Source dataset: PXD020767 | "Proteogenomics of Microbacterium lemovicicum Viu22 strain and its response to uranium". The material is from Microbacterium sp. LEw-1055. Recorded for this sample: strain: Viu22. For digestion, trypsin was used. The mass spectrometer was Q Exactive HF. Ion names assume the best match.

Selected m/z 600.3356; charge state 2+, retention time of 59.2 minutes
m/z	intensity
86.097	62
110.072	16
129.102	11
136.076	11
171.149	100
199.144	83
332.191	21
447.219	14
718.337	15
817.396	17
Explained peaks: 332.191: y4, 447.219: y5, 718.337: y8, 817.396: y9, 199.144: b2, 129.102: y1-H2O, 171.149: a2, 86.097: Imm-L/I
Assignment: VVLAVDGVDGAGK
ID confidence: 90%
Mods: none | Matched intensity: 92% | Backbone bonds with an ion: 5 of 12 | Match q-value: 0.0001 | Order taken from the database: L3-A4, D6-V8, G10-K13